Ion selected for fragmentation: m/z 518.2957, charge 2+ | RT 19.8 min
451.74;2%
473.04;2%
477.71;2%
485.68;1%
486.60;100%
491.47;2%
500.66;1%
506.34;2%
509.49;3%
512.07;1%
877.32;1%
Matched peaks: 491.47 = y4-NH3, 509.49 = parent-H2O^2
Candidate: (+229.16)-NIASM(+15.99)VR
Reliability: uncertain, 60%
Next best: none close

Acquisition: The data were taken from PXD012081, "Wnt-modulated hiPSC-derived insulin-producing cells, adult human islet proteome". The sample originates from Homo sapiens. Experimental condition: run type: fraction series; material: hiPSC-derived pancreatic endocrine cells and adult pancreatic islets (mixed in TMT pool); extract: basic pH reversed-phase peptide fraction. Proteins were digested with trypsin. Instrument: Orbitrap Fusion; fragmentation: CID. Fragments were measured at unit resolution, so match them within 0.5 m/z.